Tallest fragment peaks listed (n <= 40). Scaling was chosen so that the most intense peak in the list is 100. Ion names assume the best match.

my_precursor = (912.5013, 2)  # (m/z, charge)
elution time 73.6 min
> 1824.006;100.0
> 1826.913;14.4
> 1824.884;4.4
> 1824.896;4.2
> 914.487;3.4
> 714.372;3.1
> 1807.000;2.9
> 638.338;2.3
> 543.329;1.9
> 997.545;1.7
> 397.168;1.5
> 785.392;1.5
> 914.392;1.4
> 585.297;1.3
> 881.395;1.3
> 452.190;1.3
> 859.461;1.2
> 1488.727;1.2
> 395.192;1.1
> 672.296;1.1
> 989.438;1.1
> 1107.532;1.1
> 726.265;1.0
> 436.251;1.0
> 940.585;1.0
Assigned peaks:
* 714.372 = y7
* 785.392 = b8
* 997.545 = b10 +VI
* 1824.006 = prec
Assignment: KAGDWGGLVILGDAPINK 0.60 / none of these 0.40

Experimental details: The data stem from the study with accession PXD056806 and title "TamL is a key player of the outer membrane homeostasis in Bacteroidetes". The sample was sourced from Flavobacterium johnsoniae. The study asks what the TamA-like lipoprotein TamL does in the Bacteroidota Flavobacterium johnsoniae, using an IPTG-controlled TamL depletion strain. Cells were grown with IPTG (TamL expressed) or without it (TamL depleted), and outer membrane fractions and outer membrane vesicles were compared by label-free proteomics, with lipidomics and pull-downs as further analyses. Recorded for this sample: medium: CYE medium. Protease used: trypsin. Recorded on timsTOF Pro.